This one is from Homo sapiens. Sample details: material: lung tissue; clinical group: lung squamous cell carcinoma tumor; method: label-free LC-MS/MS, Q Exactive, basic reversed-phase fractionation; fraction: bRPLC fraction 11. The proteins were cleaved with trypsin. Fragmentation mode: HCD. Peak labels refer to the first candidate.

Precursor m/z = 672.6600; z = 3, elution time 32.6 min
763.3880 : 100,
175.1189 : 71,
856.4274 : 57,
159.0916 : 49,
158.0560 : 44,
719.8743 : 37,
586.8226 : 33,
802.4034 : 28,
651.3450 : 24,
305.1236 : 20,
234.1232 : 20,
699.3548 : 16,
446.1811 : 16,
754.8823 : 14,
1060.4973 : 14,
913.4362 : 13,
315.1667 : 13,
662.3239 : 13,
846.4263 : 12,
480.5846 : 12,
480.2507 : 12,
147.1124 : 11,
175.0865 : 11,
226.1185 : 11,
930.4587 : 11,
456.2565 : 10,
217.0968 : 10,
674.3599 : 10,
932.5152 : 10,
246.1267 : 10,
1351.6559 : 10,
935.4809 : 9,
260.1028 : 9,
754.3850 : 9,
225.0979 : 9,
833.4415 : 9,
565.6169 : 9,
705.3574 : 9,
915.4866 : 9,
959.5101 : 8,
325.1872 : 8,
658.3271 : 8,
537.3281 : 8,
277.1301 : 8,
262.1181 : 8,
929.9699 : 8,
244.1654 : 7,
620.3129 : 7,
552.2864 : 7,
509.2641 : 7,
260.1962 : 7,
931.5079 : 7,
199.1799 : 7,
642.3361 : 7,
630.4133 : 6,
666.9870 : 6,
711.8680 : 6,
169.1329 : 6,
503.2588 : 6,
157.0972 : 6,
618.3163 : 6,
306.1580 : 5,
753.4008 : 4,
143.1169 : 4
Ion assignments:
- 175.12: y1
- 618.32: y5
- 705.36: y6
- 802.40: y7
- 915.49: y8
- 586.82: y10^2
- 651.35: y11^2
- 719.87: y12^2
- 763.39: y13^2
- 509.26: y13^3
- 856.43: y14^2
- 929.97: y15^2
- 620.31: y15^3
- 158.06: b1
- 305.12: b2
- 642.34: y11-H2O^2
- 754.39: y13-H2O^2
- 754.88: y13-NH3^2
- 277.13: a2
- 666.99: p-NH3^3
- 225.10: int. SH
- 159.09: Imm-W
Peptide: [Carbamyl]-NFWSHETRLPSNTLDR 0.99
Modified residues: carbamylation on the N-terminus; Formula: C87H130N28O28; Monoisotopic mass: 2014.9609 Da; Error: -1.4 ppm; Share of listed intensity explained: 59%; Backbone bonds with an ion: 11 of 15; From protein: DNA-dependent protein kinase catalytic subunit (PRKDC, P78527); Residues: 2523-2538; Taxon: Homo sapiens; Measured neutral mass: 2014.958 Da